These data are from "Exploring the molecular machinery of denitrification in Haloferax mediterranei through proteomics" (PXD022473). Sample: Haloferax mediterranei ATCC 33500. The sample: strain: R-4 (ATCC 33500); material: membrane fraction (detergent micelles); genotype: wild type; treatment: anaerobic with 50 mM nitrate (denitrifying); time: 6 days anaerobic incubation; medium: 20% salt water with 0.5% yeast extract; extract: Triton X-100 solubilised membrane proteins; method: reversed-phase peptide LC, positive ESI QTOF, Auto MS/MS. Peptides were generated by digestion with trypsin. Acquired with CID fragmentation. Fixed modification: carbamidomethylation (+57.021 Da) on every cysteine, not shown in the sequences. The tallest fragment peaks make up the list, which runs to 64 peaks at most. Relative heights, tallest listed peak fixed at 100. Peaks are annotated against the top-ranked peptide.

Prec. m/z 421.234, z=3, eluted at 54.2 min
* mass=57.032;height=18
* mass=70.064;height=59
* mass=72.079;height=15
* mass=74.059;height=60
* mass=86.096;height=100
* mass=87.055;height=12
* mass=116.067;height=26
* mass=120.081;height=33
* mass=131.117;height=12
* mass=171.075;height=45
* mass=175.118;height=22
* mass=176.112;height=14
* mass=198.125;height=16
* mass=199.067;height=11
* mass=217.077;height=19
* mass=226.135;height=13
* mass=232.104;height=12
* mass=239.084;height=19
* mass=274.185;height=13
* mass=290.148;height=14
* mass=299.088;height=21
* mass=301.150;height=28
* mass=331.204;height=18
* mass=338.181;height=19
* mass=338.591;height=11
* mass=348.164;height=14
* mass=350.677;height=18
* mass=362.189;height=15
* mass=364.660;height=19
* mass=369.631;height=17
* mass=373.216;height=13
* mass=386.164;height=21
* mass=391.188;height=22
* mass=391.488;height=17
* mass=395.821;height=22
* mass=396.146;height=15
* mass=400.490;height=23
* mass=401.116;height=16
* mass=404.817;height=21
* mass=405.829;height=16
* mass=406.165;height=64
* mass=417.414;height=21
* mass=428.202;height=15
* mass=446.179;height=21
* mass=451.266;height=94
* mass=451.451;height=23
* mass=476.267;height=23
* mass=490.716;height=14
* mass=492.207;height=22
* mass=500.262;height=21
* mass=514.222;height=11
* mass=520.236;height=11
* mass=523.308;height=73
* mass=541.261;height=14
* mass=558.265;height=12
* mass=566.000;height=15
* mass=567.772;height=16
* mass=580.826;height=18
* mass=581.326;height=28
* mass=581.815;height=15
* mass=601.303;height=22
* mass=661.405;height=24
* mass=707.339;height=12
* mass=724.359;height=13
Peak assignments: 175.118 y1, 338.181 y2, 451.266 y3, 226.135 y3²⁺, 661.405 y5, 331.204 y5²⁺, 523.308 y8²⁺, 580.826 y9²⁺, 601.303 b5, 301.150 b5²⁺, 199.067 b2-H2O, 74.059 a1, 70.064 immonium P, 86.096 immonium L/I
Candidates:
1. TDIRDPLLYR, 0.99
Mods: none
Formula: C56H92N16O17
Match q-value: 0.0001
Organism: Haloferax mediterranei
Measured neutral mass: 1260.680 Da
Order not fixed by the main ion series: I3-D5, P6-L7